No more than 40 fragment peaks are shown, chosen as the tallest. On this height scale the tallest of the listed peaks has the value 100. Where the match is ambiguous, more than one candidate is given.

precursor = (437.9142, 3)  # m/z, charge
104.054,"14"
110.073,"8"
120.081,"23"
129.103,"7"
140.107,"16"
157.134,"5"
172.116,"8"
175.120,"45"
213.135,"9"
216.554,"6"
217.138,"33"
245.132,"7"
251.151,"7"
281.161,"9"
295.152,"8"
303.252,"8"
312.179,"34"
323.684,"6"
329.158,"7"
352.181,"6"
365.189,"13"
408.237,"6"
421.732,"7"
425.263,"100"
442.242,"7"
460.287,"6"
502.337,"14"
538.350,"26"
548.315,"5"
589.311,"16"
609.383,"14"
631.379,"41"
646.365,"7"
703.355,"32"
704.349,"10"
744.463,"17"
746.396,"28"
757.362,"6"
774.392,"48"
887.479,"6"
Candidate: DGRLFNAIIHR
Match probability: 99%
Could also be: none
Modifications: none; Chemical formula: C58H94N20O15; Calculated monoisotopic mass: 1310.7208 Da; Mass error: +0.0 ppm; Matched intensity: 63%; Bonds covered: 8 of 10; Protein: Plectin (PLEC, Q15149); Organism: Homo sapiens; Observed mass: 1310.721 Da
Fragment ions: 175.120 = y1 | 312.179 = y2 | 425.263 = y3 | 213.135 = y3(2+) | 538.350 = y4 | 609.383 = y5 | 329.158 = b3 | 442.242 = b4 | 589.311 = b5 | 703.355 = b6 | 352.181 = b6(2+) | 774.392 = b7 | 887.479 = b8 | 408.237 = y3-NH3 | 757.362 = b7-NH3 | 746.396 = a7 | 251.151 = internal-IH | 110.073 = imm(H) | 120.081 = imm(F)

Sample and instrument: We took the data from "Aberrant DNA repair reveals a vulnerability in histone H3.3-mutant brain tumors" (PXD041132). Origin (species): Homo sapiens. The study asks how pediatric glioma histone H3.3 mutations (K27M, G34R, G34V) affect histone modifications alongside aberrant DNA repair. U2OS cells expressing SNAP-tagged wild-type or mutant H3.3 were extracted, and histone bands were profiled for post-translational modifications by label-free LC-MS/MS, with solvent blanks included. Experimental condition: strain: U2OS; material: cells (histone gel bands from total extract). Digestion enzyme: trypsin. Fragmentation by HCD; spectra measured on Q Exactive HF.